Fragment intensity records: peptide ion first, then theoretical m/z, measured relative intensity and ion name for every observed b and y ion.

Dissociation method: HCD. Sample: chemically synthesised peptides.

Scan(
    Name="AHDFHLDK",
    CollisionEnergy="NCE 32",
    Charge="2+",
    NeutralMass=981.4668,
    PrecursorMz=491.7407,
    m_z=[147.11, 209.10, 262.14, 304.63, 324.13, 361.17, 375.22, 418.69, 456.22, 471.20, 512.28, 608.26, 659.35, 721.34, 774.38, 836.37, 911.44],
    rel=[34, 100, 45, 7, 23, 3, 21, 20, 94, 10, 14, 25, 24, 11, 89, 13, 4],
    label=["y1", "b2", "y2", "b5 2+", "b3", "b6 2+", "y3", "b7 2+", "y7 2+", "b4", "y4", "b5", "y5", "b6", "y6", "b7", "y7"]
)

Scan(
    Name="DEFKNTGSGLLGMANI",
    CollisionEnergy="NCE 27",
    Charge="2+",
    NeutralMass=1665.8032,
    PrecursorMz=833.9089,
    m_z=[132.10, 245.08, 246.14, 317.18, 392.15, 448.22, 468.71, 505.24, 525.25, 581.79, 610.30, 618.33, 634.28, 675.82, 711.34, 735.33, 768.36, 792.35, 879.38, 932.49, 936.41, 1049.49, 1162.57, 1219.60, 1350.64, 1421.67],
    rel=[8, 34, 100, 50, 16, 14, 7, 42, 16, 11, 77, 39, 15, 17, 20, 20, 8, 11, 15, 8, 14, 39, 68, 33, 22, 15],
    label=["y1", "b2", "y2", "y3", "b3", "y4", "b9 2+", "y5", "b10 2+", "b11 2+", "b12 2+", "y6", "b5", "b13 2+", "b14 2+", "b6", "b15 2+", "b7", "b8", "y10", "b9", "b10", "b11", "b12", "b13", "b14"]
)

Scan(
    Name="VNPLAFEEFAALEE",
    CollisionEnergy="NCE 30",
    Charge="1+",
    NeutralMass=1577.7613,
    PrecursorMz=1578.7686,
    m_z=[214.12, 311.17, 424.26, 495.29, 532.26, 642.36, 771.40, 900.45, 1047.51, 1118.55, 1189.59],
    rel=[45, 33, 42, 86, 12, 71, 75, 100, 72, 87, 43],
    label=["b2", "b3", "b4", "b5", "y5", "b6", "b7", "b8", "b9", "b10", "b11"]
)

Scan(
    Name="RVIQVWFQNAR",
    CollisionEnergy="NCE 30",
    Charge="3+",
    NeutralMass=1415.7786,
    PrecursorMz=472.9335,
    m_z=[175.12, 246.16, 249.16, 256.18, 318.17, 360.20, 369.26, 391.74, 488.26, 497.32, 596.39, 635.33, 782.47, 821.41, 920.47, 929.54],
    rel=[10, 3, 8, 4, 4, 14, 17, 8, 48, 52, 74, 100, 19, 34, 6, 1],
    label=["y1", "y2", "b4 2+", "b2", "y5 2+", "y3", "b3", "b6 2+", "y4", "b4", "b5", "y5", "b6", "y6", "y7", "b7"]
)

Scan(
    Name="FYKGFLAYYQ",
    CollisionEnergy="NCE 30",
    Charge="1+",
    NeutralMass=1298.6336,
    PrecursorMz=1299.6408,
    m_z=[147.08, 310.14, 311.14, 439.23, 473.20, 496.26, 544.24, 643.32, 657.32, 756.41, 804.39, 827.45, 861.41, 989.51, 990.51, 1153.57],
    rel=[23, 43, 24, 12, 13, 63, 6, 72, 4, 76, 3, 100, 3, 34, 77, 31],
    label=["y1", "y2", "b2", "b3", "y3", "b4", "y4", "b5", "y5", "b6", "y6", "b7", "y7", "y8", "b8", "b9"]
)

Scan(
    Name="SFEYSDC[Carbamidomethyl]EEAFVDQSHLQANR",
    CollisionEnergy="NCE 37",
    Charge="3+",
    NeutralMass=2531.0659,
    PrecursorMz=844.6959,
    m_z=[175.12, 235.11, 289.16, 360.20, 364.15, 369.70, 413.22, 477.25, 488.26, 534.76, 584.30, 601.34, 657.83, 693.35, 738.40, 757.87, 822.39, 825.43, 902.41, 953.49, 1068.52, 1167.59, 1314.65, 1385.69, 1514.73, 1643.78],
    rel=[25, 100, 11, 27, 35, 6, 6, 3, 45, 10, 10, 35, 8, 7, 30, 3, 3, 30, 4, 49, 59, 43, 26, 18, 8, 3],
    label=["y1", "b2", "y2", "y3", "b3", "y6 2+", "y7 2+", "y8 2+", "y4", "y9 2+", "y10 2+", "y5", "y11 2+", "y12 2+", "y6", "y13 2+", "y14 2+", "y7", "y15 2+", "y8", "y9", "y10", "y11", "y12", "y13", "y14"]
)

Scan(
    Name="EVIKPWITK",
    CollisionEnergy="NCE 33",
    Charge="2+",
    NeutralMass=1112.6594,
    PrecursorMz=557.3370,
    m_z=[147.11, 229.12, 248.16, 322.69, 342.20, 361.24, 386.74, 443.28, 470.30, 492.82, 547.32, 644.38, 753.43, 772.47, 866.51, 885.56, 967.56, 984.62],
    rel=[23, 35, 40, 2, 4, 13, 7, 5, 2, 6, 7, 100, 6, 34, 4, 31, 1, 1],
    label=["y1", "b2", "y2", "y5 2+", "b3", "y3", "y6 2+", "y7 2+", "b4", "y8 2+", "y4", "y5", "b6", "y6", "b7", "y7", "b8", "y8"]
)

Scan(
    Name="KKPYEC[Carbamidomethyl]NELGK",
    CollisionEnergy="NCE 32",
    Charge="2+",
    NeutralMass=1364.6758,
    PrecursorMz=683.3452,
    m_z=[147.11, 204.13, 257.20, 317.22, 446.26, 525.24, 555.25, 560.30, 610.29, 619.30, 720.33, 849.38, 1012.44, 1049.47, 1109.49, 1162.56, 1219.58, 1237.59],
    rel=[4, 12, 21, 7, 1, 1, 37, 3, 2, 19, 7, 13, 10, 2, 100, 4, 2, 5],
    label=["y1", "y2", "b2", "y3", "y4", "b8 2+", "y9 2+", "y5", "b10 2+", "y10 2+", "y6", "y7", "y8", "b8", "y9", "b9", "b10", "y10"]
)

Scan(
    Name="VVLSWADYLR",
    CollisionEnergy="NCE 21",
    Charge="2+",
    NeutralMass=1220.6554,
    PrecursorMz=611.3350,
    m_z=[175.12, 199.14, 288.20, 312.23, 399.26, 412.21, 451.27, 455.72, 512.27, 561.80, 566.29, 585.34, 637.33, 656.38, 771.40, 823.41, 910.44, 1023.53, 1122.59],
    rel=[4, 74, 3, 22, 14, 5, 4, 1, 43, 5, 13, 4, 38, 3, 1, 37, 67, 100, 4],
    label=["y1", "b2", "y2", "b3", "b4", "y6 2+", "y3", "y7 2+", "y8 2+", "y9 2+", "y4", "b5", "y5", "b6", "b7", "y6", "y7", "y8", "y9"]
)

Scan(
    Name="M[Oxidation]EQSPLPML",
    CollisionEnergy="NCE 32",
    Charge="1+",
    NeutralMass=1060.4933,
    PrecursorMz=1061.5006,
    m_z=[263.14, 277.09, 360.20, 405.14, 473.28, 492.18, 570.33, 589.23, 657.36, 702.31],
    rel=[6, 21, 100, 28, 6, 45, 22, 9, 6, 19],
    label=["y2", "b2", "y3", "b3", "y4", "b4", "y5", "b5", "y6", "b6"]
)